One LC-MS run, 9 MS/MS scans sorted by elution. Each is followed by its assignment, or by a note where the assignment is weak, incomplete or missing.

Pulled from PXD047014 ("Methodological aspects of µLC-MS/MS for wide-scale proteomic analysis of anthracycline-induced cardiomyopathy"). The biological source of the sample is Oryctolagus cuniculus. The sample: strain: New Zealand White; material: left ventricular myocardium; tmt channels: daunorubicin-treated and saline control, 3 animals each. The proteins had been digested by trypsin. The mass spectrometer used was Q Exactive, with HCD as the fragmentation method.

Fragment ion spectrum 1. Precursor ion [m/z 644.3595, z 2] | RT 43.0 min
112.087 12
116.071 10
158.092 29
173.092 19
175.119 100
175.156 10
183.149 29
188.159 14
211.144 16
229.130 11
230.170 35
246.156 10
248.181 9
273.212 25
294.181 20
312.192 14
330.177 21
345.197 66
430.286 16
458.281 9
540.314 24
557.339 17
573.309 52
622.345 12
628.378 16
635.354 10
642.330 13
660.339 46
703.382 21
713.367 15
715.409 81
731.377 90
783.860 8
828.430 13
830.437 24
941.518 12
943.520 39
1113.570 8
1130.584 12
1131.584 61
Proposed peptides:
#1 [+229.1629]-DIDSAPITAR: 99%
Mass error: +0.9 ppm
Intensity explained: 84%
Bonds covered: 9 of 9
Cleavage: one end was not made by the enzyme
Order not shown by the fragments: none
Fragment annotation:
112.087	imm R-NH3
158.092	y1-NH3
173.092	internal TA
175.119	y1
183.149	internal PI-CO
211.144	internal PI
229.130	y2-NH3
230.170	whole tag
246.156	y2
294.181	internal PIT-H2O
312.192	internal PIT
330.177	y3-NH3
345.197	b1
430.286	a2
458.281	b2
540.314	y5-NH3
557.339	y5
573.309	b3
628.378	y6
635.354	prec-H2O++
642.330	b4-H2O
660.339	b4
703.382	a5
713.367	b5-H2O
715.409	y7
731.377	b5
828.430	b6
830.437	y8
941.518	b7
943.520	y9

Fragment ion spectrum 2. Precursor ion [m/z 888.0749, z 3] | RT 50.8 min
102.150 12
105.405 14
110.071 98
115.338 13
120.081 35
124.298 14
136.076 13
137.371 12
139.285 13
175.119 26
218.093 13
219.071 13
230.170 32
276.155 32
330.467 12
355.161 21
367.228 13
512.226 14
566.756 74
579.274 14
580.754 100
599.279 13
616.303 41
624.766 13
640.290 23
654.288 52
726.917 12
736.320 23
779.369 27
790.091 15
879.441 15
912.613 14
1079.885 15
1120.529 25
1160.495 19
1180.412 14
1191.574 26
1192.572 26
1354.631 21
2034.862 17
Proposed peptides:
#1 [+229.1629]-TREEEC[+45.9877]HFYAGGQVYPGEASR picked at isotope +1: 90%
Intensity explained: 59%
Bonds covered: 8 of 20
Order not shown by the fragments: T1-C6, G11-V14, P16-S20
Fragment annotation:
110.071	imm H
120.081	imm F
136.076	imm Y
175.119	y1
230.170	whole tag
355.161	internal PGEA
512.226	b6++
580.754	b7++
599.279	y6-NH3
616.303	y6
654.288	b8++
779.369	y7
1120.529	y11
1160.495	b7
1191.574	y12
1192.572	y12 iso1
1354.631	y13

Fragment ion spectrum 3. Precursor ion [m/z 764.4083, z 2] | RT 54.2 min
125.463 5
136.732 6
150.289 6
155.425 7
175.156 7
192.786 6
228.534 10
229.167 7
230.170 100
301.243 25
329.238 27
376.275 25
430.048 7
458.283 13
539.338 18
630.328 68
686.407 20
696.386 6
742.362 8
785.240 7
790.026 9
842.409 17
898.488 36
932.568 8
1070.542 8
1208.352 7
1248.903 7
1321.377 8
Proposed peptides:
#1 [+229.1629]-VEGDPDFYK[+229.1629]: 99%
Mass error: -0.1 ppm
Intensity explained: 75%
Bonds covered: 6 of 8
Order not shown by the fragments: G3-D4, P5-D6
Fragment annotation:
230.170	whole tag
301.243	a1
329.238	b1
376.275	y1
458.283	b2
539.338	y2
630.328	b4
686.407	y3
842.409	b6
898.488	y5
1070.542	y7

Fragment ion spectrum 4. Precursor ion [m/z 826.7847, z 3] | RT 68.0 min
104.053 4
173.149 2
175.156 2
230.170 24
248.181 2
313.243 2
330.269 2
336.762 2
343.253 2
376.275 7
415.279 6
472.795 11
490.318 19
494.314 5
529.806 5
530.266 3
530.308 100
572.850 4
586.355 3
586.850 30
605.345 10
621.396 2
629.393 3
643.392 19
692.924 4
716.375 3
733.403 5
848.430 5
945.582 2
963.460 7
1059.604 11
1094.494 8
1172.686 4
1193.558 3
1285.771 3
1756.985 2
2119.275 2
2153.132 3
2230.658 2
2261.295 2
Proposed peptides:
#1 [+229.1629]-K[+229.1629]LEDDILVMDDQN[+0.9840]NK[+229.1629]: 98%
Mass error: +1.2 ppm
Intensity explained: 84%
Bonds covered: 12 of 14
Order not shown by the fragments: K1-E3
Fragment annotation:
104.053	imm M
230.170	whole tag
376.275	y1
415.279	b3++
472.795	b4++
490.318	y2
530.308	b5++
586.850	b6++
605.345	y3
643.392	b7++
692.924	b8++
716.375	y4-NH3
733.403	y4
848.430	y5
963.460	y6
1059.604	b5
1094.494	y7
1172.686	b6
1193.558	y8
1285.771	b7

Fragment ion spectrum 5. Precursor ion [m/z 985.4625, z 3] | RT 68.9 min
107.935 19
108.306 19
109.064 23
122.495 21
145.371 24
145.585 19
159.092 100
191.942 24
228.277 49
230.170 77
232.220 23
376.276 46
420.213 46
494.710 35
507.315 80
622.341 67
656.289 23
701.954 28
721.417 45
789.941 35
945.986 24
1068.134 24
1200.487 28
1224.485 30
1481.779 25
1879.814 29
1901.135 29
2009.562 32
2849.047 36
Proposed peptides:
#1 [+229.1629]-HTQENC[+45.9877]ETWGVN[+0.9840]GETGTLVDMK[+229.1629]: 90%
Mass error: -0.2 ppm
Intensity explained: 49%
Bonds covered: 6 of 21
Order not shown by the fragments: H1-N5, E7-L18
Fragment annotation:
159.092	imm W
230.170	whole tag
376.276	y1
420.213	b5++
494.710	b6++
507.315	y2
622.341	y3
721.417	y4
1200.487	b8-H2O

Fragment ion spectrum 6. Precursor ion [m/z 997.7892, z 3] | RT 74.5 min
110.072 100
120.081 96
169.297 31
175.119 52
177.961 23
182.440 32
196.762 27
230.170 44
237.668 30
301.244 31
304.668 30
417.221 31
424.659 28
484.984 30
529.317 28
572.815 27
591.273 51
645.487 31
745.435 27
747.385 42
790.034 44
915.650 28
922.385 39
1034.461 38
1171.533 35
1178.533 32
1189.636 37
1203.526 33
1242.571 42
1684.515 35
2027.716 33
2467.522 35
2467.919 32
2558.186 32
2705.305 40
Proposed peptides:
#1 [+229.1629]-VAESMSM[+15.9949]GSDFDVFAHITNDTAEDR picked at isotope +1: 80%
#2 [+229.1629]-VAESM[+15.9949]SMGSDFDVFAHITNDTAEDR picked at isotope +1: 10%
The peaks do not settle the modification site.
Fragment annotation (first sequence):
110.072	imm H
120.081	imm F
175.119	y1
230.170	whole tag
301.244	a1
529.317	b3
591.273	y5
747.385	b5
1171.533	y10
1242.571	y11

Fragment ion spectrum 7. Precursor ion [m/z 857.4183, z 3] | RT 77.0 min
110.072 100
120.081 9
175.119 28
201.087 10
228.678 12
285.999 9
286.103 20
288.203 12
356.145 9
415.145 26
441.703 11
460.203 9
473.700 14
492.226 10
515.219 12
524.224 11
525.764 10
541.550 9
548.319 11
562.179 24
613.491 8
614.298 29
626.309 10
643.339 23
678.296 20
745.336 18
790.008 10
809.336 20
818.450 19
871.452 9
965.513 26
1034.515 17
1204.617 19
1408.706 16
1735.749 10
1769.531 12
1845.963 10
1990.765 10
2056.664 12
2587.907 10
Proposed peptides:
#1 [+229.1629]-M[+15.9949]GEDMHTIGFGIYEVPEELR picked at isotope +2: 99%
Intensity explained: 57%
Bonds covered: 11 of 19
Order not shown by the fragments: M1-D4, G9-F10, G11-I12, E14-V15, P16-E18
Fragment annotation:
110.072	imm H
120.081	imm F
175.119	y1
288.203	y2
356.145	internal PEE
473.700	b6++
515.219	b7-H2O++
524.224	b7++
614.298	b4-CH4SO
626.309	y5-NH3
643.339	y5
678.296	b4
745.336	b5-CH4SO
809.336	b5
871.452	y7
1034.515	y8
1204.617	y10
1408.706	y12

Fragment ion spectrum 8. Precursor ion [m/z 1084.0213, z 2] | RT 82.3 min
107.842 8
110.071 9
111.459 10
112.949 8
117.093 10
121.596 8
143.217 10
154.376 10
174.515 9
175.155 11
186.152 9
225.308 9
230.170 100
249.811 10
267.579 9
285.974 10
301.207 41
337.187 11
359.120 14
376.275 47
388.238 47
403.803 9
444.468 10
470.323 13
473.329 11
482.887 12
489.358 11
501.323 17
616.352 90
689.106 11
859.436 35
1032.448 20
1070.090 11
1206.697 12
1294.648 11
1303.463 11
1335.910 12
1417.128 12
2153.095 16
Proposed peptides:
#1 [+229.1629]-ASLN[+0.9840]GADIYSGC[+45.9877]C[+45.9877]TLK[+229.1629]: 65%
#2 something else: 35%
Fragment annotation:
230.170	whole tag
301.207	b1
359.120	internal N[+0.9840]GAD
376.275	y1
388.238	b2
473.329	a3
489.358	y2
501.323	b3
616.352	b4
859.436	b7
1032.448	y7

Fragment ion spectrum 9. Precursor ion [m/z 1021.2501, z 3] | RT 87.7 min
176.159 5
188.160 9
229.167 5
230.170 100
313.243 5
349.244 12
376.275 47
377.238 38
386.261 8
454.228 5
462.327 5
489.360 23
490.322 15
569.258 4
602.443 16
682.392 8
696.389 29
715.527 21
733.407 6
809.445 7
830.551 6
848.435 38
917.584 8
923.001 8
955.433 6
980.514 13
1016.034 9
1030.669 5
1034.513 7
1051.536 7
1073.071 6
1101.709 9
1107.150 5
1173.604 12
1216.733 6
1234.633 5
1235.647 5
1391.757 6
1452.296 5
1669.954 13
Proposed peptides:
#1 [+229.1629]-FLGGEDWK[+229.1629]PGALDDALSDILIK[+229.1629] picked at isotope +1: 99%
Intensity explained: 84%
Bonds covered: 15 of 21
Order not shown by the fragments: G3-E5, P9-D13
Fragment annotation:
230.170	whole tag
349.244	a1
376.275	y1
377.238	b1
454.228	internal PGALD
462.327	a2
489.360	y2
490.322	b2
569.258	internal PGALDD
602.443	y3
696.389	b8++
715.527	y4
733.407	b5
830.551	y5
848.435	b6
917.584	y6
923.001	b13++
980.514	b14++
1016.034	b15++
1030.669	y7
1034.513	b7
1101.709	y8
1107.150	y16++
1173.604	b18++
1216.733	y9
1669.954	y14